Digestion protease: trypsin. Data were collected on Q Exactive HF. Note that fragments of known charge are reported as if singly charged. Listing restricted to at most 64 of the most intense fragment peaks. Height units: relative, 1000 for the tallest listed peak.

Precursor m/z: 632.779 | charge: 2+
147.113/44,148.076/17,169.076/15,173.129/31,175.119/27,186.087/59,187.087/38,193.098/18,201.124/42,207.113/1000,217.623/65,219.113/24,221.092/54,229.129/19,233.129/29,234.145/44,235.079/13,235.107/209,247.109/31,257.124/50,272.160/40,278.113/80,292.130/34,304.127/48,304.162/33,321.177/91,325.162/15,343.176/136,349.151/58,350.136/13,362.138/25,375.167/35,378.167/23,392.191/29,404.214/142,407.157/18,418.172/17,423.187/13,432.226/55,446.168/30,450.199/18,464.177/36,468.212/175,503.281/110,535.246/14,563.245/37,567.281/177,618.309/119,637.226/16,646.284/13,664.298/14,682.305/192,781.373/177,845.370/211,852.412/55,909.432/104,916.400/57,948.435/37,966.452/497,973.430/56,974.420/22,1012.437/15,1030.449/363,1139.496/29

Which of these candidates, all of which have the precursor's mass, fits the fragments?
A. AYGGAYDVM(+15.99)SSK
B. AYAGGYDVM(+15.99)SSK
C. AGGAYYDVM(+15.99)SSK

It is A, AYGGAYDVM(+15.99)SSK. Count of matched b and y ions: 14 for A, 10 for B and 10 for C.

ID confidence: almost certain, 99%
Assignments: {"207.113": "a2", "966.452": "y10-CH4SO", "1030.449": "y10", "845.370": "y7", "235.107": "b2", "682.305": "y6", "781.373": "y7-CH4SO", "567.281": "y5", "468.212": "y4", "404.214": "y4-CH4SO", "618.309": "y6-CH4SO", "503.281": "y5-CH4SO", "909.432": "y9-CH4SO", "321.177": "y3", "278.113": "internal-YGG", "186.087": "internal-GGA", "349.151": "b4", "916.400": "y8", "973.430": "y9", "852.412": "y8-CH4SO", "221.092": "internal-YG", "147.113": "y1", "234.145": "y2", "292.130": "b3", "247.109": "internal-VM(+15.99)", "362.138": "internal-DVM(+15.99)", "378.167": "internal-YDV", "193.098": "internal-YG-CO", "407.157": "internal-GAYD", "450.199": "y4-H2O", "1012.437": "y10-H2O", "664.298": "y6-H2O", "350.136": "internal-AYD", "423.187": "y7²⁺"}